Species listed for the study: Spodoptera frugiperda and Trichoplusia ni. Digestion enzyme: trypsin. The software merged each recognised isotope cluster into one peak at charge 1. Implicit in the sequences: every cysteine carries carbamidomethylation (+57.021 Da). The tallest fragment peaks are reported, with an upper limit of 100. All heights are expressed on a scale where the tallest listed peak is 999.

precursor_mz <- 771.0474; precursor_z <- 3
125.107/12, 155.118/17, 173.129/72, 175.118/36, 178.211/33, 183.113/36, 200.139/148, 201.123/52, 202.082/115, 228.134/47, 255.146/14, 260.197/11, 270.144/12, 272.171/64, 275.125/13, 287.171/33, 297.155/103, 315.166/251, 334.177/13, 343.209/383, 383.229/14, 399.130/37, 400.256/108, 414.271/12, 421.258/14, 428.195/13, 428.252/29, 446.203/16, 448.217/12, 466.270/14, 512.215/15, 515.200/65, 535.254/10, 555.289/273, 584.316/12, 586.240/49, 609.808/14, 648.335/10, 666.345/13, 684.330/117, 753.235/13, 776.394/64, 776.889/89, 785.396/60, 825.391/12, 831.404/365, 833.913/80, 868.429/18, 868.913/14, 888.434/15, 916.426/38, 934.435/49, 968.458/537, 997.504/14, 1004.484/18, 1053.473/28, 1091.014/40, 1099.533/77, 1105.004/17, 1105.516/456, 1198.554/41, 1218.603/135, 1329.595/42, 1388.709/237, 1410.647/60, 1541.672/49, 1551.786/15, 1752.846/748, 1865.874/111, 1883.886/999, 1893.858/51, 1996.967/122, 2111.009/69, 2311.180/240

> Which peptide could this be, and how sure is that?
LSNIMSNYGLLHHFEPDAPR, 0.99

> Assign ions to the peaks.
y16 = 1883.89, y15 = 1752.85, y8 = 968.46, y9 = 1105.52, y3 = 343.21, y7 = 831.40, y5 = 555.29, b3 = 315.17, y12 = 1388.71, int. NI-CO = 200.14, y10 = 1218.60, y17 = 1996.97, y6 = 684.33, int. SN = 202.08, y16-H2O = 1865.87, a4 = 400.26, b3-H2O = 297.16, y19^2+ = 1099.53, a2 = 173.13, y18 = 2111.01, y13^2+ = 776.39, y2 = 272.17, b2 = 201.12, int. NI = 228.13, y19-NH3^2+ = 1091.01, b2-H2O = 183.11, y1 = 175.12, a3 = 287.17, b4 = 428.25, y10^2+ = 609.81, int. GLLH = 421.26, y2-NH3 = 255.15, int. HH = 275.13, y11^2+ = 666.35, int. YGL = 334.18, int. NYGL = 448.22

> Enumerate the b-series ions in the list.
b2, b3 and b4.

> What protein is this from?
Alpha-2-macroglobulin receptor-associated protein (LOC113496681, A0A7E5VTW7, Trichoplusia ni), residues 105 to 124.

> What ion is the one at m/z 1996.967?
The ion at m/z 1996.967 is y17, corresponding to the last 17 residues (IMSNYGLLHHFEPDAPR), charge 1+.